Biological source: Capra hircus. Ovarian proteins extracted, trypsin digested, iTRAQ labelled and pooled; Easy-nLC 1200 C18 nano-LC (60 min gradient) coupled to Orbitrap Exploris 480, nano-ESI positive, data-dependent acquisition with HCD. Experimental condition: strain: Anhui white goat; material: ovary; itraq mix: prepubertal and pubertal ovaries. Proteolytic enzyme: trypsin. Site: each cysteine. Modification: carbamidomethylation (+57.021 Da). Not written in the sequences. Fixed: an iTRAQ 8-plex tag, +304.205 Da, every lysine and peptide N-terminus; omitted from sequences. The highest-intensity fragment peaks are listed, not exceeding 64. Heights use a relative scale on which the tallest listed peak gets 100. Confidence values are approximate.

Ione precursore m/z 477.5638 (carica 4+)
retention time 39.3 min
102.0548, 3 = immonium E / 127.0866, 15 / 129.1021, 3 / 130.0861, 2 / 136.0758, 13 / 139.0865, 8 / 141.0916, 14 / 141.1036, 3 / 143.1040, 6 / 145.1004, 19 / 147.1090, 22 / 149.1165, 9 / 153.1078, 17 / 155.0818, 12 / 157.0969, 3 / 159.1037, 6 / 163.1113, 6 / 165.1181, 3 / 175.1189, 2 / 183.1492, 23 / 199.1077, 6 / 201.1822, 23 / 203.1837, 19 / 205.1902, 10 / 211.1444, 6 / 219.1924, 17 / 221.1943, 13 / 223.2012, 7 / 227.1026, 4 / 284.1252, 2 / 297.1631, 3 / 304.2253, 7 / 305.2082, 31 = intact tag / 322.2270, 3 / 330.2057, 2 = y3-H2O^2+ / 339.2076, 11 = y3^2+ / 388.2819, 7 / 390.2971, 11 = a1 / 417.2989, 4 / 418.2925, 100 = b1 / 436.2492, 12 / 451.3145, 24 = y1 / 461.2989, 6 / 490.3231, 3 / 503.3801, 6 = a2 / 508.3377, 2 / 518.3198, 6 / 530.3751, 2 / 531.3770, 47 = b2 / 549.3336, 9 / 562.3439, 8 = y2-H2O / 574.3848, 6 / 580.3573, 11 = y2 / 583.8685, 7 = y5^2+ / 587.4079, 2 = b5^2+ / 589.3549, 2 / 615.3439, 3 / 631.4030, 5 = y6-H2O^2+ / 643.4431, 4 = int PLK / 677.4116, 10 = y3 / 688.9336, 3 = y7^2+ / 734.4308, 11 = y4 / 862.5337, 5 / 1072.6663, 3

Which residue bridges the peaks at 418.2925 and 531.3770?
gap=113.0845; residue=leucine or isoleucine (L/I); residue mass=113.0841

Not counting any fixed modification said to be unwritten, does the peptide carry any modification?
Negative.

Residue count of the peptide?
9 residues in total.

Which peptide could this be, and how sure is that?
LLPLKGPEK [99%]

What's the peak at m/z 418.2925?
Peak at m/z 418.2925, assigned b1: the first residue (L), charge 1+.

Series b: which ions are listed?
b1, b2 and b5.

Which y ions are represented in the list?
y1, y2, y3, y4, y5 and y7.